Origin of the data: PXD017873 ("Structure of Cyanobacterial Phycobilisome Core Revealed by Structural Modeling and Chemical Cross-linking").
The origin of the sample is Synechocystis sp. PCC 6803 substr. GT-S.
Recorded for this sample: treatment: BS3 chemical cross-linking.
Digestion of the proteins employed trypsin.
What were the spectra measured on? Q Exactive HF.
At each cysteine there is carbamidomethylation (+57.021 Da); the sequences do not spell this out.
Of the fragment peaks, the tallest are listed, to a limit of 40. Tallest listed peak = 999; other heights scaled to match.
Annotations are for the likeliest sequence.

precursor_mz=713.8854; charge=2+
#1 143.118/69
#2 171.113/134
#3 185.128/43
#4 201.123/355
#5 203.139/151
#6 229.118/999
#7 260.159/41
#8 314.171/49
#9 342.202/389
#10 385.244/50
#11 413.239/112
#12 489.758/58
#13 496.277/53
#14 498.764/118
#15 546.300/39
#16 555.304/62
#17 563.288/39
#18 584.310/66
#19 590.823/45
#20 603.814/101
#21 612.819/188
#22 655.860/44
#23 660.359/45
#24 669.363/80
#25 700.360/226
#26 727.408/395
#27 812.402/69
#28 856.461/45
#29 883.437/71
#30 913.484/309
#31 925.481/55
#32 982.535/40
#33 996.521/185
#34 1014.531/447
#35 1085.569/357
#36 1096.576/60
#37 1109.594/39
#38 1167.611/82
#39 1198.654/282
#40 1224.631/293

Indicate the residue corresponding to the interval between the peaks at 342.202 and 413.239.
The gap equals 71.037 and corresponds to alanine (A), which has a residue mass of 71.037.

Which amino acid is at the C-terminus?
That is alanine (A).

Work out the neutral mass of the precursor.
The expression (m/z − 1.00728) × 2 evaluates to 1425.756 Da.

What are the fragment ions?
{"b2": 229.118, "y11": 1014.531, "b7": 727.408, "b3": 342.202, "y12": 1085.569, "a2": 201.123, "y10": 913.484, "b13": 1224.631, "y13": 1198.654, "y8": 700.360, "b13 2+": 612.819, "y11-H2O": 996.521, "y2": 203.139, "GL internal": 171.113, "y11-H2O 2+": 498.764, "b4": 413.239, "b13-H2O 2+": 603.814, "b12": 1167.611, "b14 2+": 669.363, "GL-CO internal": 143.118, "b12 2+": 584.310, "b11": 1096.576, "b5-H2O": 496.277, "a4": 385.244, "ELA internal": 314.171, "b14-H2O 2+": 660.359, "y9": 856.461, "y13-H2O 2+": 590.823, "y2-H2O": 185.128, "y3": 260.159, "b10": 982.535}

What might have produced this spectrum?
VELATGRPGTNAGLA
ID confidence: confident, 99%
Other candidates: n/a

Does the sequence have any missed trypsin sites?
No missed cleavages.